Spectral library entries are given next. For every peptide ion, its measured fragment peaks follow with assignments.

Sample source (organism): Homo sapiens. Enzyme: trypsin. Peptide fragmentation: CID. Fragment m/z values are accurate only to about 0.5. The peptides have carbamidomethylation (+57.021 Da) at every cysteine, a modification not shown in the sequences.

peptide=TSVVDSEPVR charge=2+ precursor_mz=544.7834
175.15 13 y1
189.14 7 b2
257.31 14 y2-NH3
270.29 66 b3-H2O
271.30 9
288.31 18 b3
359.38 11 a4
369.36 14 b4-H2O
371.40 32 y3
372.33 7 y3 isotope
387.34 28 b4
388.37 8 b4 isotope
438.48 7
444.18 40
450.82 31 y8 2+
451.60 12
473.71 9
481.44 7
482.34 6
484.32 7 b5-H2O
485.32 7
487.31 6
494.49 6 y9 2+
497.30 6
499.32 7
500.33 23 y4
501.39 17
502.29 25 b5
503.35 9 b5 isotope
504.20 13
508.34 20
509.34 17
510.08 71
512.49 8
513.96 42
515.13 7
516.26 6
517.25 8
524.59 6
525.38 55
526.44 65
527.42 60
528.35 17
529.44 7
532.49 10
534.56 26
535.60 40 prec-H2O 2+
536.51 52
587.39 31 y5
588.41 9 y5 isotope
589.34 6
637.68 15
639.60 8
660.45 8
700.46 9 b7-H2O
702.50 99 y6
703.50 30 y6 isotope
718.54 16 b7
719.50 6 b7 isotope
801.56 100 y7
802.58 36 y7 isotope
900.64 35 y8
901.63 16 y8 isotope
914.64 7 b9
Assignment confidence: 99%

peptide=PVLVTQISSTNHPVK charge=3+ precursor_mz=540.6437
187.15 10
197.13 6 b2
235.17 17
262.27 7
263.21 18
278.24 6
310.28 5 b3
343.41 6 y3
361.32 9
376.32 10 b7 2+
409.48 10
435.51 8 y8 2+
445.41 7
474.39 9
475.41 5
491.39 9
492.50 6
494.33 5
495.44 5
496.54 6
505.22 7
507.18 6
510.36 5 b5
511.36 6
512.26 7
513.55 7
514.64 5
520.39 6
521.69 7
522.45 26
523.43 32
524.31 13
527.90 17
528.81 23
529.61 9
530.98 21
532.02 12
558.41 11
589.41 10
606.54 12 y11 2+
638.51 7 b6
639.63 13 b12 2+
656.11 19 y12 2+
657.42 11
695.92 8
696.65 6
703.70 8
704.53 28
705.54 9
712.74 100 y13 2+
713.67 27
719.52 6
761.94 8 y14 2+
762.77 12
782.57 5 y7
804.65 10
805.74 5
817.58 79
818.60 37
819.56 11
869.68 9
870.66 5
948.65 9
949.70 5
Assignment confidence: 99%